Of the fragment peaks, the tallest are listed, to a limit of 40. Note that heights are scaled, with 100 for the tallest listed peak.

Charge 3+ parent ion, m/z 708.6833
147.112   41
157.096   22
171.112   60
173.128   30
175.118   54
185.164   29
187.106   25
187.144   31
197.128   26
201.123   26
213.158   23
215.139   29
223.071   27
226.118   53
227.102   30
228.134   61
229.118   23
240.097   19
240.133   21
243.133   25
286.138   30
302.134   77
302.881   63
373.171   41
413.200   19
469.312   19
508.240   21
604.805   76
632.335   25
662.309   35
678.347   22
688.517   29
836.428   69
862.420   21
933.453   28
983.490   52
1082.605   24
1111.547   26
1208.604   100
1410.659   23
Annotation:
ion	m/z
y_1	175.118
y_5	632.335
y_7	836.428
y_8	983.490
y_9	1111.547
y_10	1208.604
y_10^2	604.805
y_12	1410.659
b_2	171.112
b_4	373.171
b_3-18	240.133
int. VL-28	185.164
int. VS	187.106
int. VL	213.158
int. LE-28	215.139
int. PQ	226.118
int. LE	243.133
int. VSD	302.134
Candidates:
- AVSDVLESDPQFGFEEAKR [fairly confident]
Elemental formula: C93H142N24O33
Calculated monoisotopic mass: 2123.0171 Da
Error: +5.2 ppm
Cleavages seen: 9 of 18
Source protein: 4'-phosphopantetheine phosphatase (Pank4, Q80YV4)
Position in protein: 573-591
Taxon: Mus musculus
Neutral mass: 2123.028 Da

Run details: Taxon: Mus musculus. Conditions of this sample: treatment: anti-DBT antibody pull-down. Proteolysis was carried out with trypsin. Fragmentation: HCD; instrument: Q Exactive.